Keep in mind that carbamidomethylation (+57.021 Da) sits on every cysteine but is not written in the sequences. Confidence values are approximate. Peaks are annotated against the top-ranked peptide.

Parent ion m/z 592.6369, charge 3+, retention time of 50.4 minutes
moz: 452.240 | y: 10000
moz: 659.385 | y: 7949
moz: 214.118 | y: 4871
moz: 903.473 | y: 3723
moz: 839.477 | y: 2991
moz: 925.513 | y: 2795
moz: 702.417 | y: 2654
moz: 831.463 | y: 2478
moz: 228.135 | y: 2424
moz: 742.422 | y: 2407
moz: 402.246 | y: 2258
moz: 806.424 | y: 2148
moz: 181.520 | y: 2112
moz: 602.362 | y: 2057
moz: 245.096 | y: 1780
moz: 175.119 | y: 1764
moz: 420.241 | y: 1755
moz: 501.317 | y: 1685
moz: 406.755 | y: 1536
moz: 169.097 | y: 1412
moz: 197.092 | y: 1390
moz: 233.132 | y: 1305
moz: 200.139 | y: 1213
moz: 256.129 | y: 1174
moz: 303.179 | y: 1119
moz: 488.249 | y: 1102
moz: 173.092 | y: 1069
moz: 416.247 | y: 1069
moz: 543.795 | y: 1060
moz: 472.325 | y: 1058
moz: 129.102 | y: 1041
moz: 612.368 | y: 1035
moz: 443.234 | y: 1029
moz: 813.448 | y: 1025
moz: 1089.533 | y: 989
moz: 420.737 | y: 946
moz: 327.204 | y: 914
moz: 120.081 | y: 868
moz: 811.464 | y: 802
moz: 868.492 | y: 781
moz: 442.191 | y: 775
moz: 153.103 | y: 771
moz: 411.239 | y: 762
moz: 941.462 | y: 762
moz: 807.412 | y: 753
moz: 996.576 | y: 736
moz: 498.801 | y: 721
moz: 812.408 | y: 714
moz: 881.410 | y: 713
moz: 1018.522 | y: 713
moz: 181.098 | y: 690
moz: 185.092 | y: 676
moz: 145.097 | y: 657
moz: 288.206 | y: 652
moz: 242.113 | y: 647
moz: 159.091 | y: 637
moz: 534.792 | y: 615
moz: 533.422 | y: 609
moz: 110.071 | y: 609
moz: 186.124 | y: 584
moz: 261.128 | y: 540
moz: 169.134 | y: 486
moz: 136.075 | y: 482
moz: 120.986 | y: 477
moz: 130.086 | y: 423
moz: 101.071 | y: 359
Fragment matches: immonium Q at 101.071, TA-CO internal at 145.097, TA internal at 173.092, y1 at 175.119, a2 at 186.124, b2-NH3 at 197.092, NL-CO internal at 200.139, b2 at 214.118, NL internal at 228.135, PM(ox) internal at 245.096, y2 at 303.179, b3 at 327.204, y3 at 402.246, y8-CH4SO 2+ at 420.241, y8-H2O 2+ at 443.234, y8 2+ at 452.240, y4 at 501.317, y5 at 602.362, y6 at 659.385, y7-CH4SO at 742.422, y7 at 806.424, y8-CH4SO at 839.477, y8 at 903.473, y10 at 1089.533
Top candidate: VNLSTATADPM(ox)GTVVQR (confidence 99%)
Elemental formula: C73H126N22O27S | Error: +0.3 ppm | Bond coverage: 11 of 16 | Source protein: Uncharacterized protein (TGME49_231410, A0A125YYF7) | Protein positions: 441-457 | Taxon: Toxoplasma gondii | Measured neutral mass: 1774.889 Da

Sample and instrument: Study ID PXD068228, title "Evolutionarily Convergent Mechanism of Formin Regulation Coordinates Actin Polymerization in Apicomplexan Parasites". Sample origin: Toxoplasma gondii ME49. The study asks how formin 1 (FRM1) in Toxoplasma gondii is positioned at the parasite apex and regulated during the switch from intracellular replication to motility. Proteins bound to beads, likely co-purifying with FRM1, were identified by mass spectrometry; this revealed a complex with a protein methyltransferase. Experimental condition: strain: ME49; extract: in-gel tryptic digest. The proteins had been digested by trypsin. The mass spectrometer was Orbitrap Eclipse.